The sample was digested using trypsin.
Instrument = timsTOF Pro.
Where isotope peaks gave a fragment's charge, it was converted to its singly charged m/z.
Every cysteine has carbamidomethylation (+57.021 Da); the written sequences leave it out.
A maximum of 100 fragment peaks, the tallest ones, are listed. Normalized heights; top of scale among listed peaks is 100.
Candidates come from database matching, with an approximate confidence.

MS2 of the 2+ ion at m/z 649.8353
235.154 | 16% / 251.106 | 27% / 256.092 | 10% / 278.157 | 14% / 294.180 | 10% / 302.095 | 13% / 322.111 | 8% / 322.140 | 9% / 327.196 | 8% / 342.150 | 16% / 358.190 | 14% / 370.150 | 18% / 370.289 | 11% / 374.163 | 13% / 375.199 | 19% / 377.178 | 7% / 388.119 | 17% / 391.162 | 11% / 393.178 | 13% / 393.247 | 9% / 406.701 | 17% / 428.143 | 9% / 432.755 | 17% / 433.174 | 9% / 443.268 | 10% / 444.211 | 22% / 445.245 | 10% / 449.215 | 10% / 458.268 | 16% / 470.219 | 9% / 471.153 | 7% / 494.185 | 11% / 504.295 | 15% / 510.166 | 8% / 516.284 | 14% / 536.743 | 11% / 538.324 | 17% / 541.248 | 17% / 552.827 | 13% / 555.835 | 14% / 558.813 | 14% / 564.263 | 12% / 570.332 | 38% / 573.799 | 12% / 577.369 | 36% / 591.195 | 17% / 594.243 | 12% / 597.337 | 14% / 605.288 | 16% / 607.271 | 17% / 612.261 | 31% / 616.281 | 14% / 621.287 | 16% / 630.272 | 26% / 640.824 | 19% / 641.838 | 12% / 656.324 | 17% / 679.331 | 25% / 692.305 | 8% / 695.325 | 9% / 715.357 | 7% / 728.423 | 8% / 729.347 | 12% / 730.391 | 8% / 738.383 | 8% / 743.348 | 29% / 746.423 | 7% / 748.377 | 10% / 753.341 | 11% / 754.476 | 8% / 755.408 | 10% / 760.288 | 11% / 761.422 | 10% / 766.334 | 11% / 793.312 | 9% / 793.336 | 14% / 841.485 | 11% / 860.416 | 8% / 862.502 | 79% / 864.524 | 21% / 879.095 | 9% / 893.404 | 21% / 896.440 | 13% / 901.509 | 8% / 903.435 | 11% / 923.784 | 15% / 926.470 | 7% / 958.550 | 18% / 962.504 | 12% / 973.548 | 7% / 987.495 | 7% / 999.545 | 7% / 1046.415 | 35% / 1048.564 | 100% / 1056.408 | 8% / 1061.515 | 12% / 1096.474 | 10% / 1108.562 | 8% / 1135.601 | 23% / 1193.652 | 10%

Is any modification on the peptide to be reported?
No.

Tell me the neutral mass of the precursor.
1297.656 Da, the result of (m/z minus 1.00728) times 2.

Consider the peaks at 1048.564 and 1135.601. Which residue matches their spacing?
It works out to 87.037, which fits serine (S) (residue mass 87.032).

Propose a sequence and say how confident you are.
{"YSGEGDLAIVKF": 0.99}

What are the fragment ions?
294.18: y2 | 393.25: y3 | 577.37: y5 | 862.50: y8 | 1048.56: y10 | 1135.60: y11 | 251.11: b2 | 494.19: b5 | 793.34: b8 | 973.55: y9-H2O | 591.20: b6-H2O | 640.82: prec-H2O(2+) | 302.10: int. EGD

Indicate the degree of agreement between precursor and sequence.
Calculated m/z: 649.8350; error: +0.5 ppm.